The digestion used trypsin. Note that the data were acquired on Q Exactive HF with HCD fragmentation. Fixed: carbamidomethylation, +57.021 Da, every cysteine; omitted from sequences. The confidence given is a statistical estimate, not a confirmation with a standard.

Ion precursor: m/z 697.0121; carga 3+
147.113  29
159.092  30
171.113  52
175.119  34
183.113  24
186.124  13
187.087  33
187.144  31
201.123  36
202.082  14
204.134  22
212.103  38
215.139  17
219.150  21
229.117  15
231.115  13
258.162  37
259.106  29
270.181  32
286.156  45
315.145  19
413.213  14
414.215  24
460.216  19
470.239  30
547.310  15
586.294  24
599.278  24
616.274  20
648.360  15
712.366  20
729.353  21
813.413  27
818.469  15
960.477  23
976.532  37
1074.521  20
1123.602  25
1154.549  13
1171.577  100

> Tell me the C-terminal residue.
Lysine [K].

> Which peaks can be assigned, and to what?
  147.113 y1 +K
  413.213 y3 +HE
  470.239 y4 +G
  599.278 y5 +E
  712.366 y6 +L
  813.413 y7 +T
  960.477 y8 +F
  1074.521 y9 +N
  1171.577 y10 +P
  586.294 y10++
  286.156 b2 +VW
  414.215 b3 +Q
  1154.549 y10-NH3
  258.162 a2
  187.144 TL-CO internal
  202.082 SN internal
  212.103 PN internal
  215.139 TL internal
  259.106 GSN internal
  315.145 WQ internal
  159.092 imm(W)

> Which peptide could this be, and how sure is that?
VWQFGSNVPNFTLEGHEK
Certainty: 99%
Probable second peptide in the scan: GIVFGTGLTTEIGK (2+), giving b2 171.113, y2 204.134, b3 270.181, y5 547.310, y6 648.360, y8 818.469, y10 976.532, y11 1123.602